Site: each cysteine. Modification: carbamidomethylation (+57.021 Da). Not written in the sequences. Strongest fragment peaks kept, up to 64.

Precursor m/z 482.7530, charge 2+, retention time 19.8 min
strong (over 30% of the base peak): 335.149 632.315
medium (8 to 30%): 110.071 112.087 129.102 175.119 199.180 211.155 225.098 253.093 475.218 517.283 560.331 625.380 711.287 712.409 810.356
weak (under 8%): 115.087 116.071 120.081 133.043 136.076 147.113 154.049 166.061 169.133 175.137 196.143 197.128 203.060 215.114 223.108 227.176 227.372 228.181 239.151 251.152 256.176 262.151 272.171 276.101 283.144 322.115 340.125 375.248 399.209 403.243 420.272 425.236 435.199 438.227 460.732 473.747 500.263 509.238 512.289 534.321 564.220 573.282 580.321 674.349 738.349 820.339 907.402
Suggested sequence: DHSILHSR (confidence 0.99)
Molecular formula: C40H65N15O13 | Theoretical neutral mass: 963.4886 Da | Share of listed intensity explained: 26% | Source protein: ADP-dependent glucokinase (ADPGK, Q9BRR6) | Protein positions: 105-112 | Protein's organism: Homo sapiens | Residues the ladder does not order: none
Peak annotations:
* 110.07 = imm H
* 112.09 = imm R-NH3
* 175.12 = y1
* 225.10 = a2
* 253.09 = b2
* 262.15 = y2
* 322.12 = b3-H2O
* 340.13 = b3
* 399.21 = y3
* 425.24 = y7 2+
* 435.20 = b4-H2O
* 473.75 = precursor-H2O 2+
* 512.29 = y4
* 625.38 = y5
* 712.41 = y6

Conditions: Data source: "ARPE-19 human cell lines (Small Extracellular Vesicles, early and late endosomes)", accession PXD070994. organism=Homo sapiens. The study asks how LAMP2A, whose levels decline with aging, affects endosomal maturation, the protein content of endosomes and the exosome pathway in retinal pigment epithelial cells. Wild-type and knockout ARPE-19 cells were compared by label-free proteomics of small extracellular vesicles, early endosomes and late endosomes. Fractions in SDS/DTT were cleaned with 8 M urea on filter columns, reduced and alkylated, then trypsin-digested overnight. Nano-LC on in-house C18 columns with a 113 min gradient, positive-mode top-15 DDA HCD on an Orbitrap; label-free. Conditions of this sample: strain: ARPE-19; material: late endosomes; genotype: wild type. The proteins were cleaved with trypsin. MS used: Q Exactive HF.